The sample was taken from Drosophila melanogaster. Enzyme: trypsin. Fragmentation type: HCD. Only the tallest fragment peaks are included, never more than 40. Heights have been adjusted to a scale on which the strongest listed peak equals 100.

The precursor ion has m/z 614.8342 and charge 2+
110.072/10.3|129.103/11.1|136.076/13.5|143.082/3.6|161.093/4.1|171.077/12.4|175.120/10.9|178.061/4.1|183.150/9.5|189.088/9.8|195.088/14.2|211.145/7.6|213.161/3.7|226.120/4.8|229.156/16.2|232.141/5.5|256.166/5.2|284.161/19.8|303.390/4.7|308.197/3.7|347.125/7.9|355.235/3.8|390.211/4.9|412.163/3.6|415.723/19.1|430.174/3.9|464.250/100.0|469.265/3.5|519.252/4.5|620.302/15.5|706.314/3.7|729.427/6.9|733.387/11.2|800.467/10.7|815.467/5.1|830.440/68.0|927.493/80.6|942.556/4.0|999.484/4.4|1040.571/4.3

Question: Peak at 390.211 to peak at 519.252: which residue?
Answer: That is a gap of 129.041, so it matches glutamate (E) (residue mass 129.043).

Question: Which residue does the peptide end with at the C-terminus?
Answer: Arginine, symbol R.

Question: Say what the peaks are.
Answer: 175.120 -> y1, 390.211 -> y3, 519.252 -> y4, 620.302 -> y5, 733.387 -> y6, 830.440 -> y7, 415.723 -> y7²⁺, 927.493 -> y8, 464.250 -> y8²⁺, 1040.571 -> y9, 189.088 -> b2, 171.077 -> b2-H2O, 284.161 -> b3-H2O, 161.093 -> a2, 183.150 -> internal LP-CO, 211.145 -> internal LP, 308.197 -> internal LPP

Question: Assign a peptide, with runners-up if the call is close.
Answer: STLPPLTESQR
Reliability: 99%
Competing matches: none in contention

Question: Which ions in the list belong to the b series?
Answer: b2.

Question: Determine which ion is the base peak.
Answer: What appears at m/z 464.250 is y8²⁺, namely the last 8 residues (PPLTESQR), charge 2+.

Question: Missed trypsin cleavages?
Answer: No.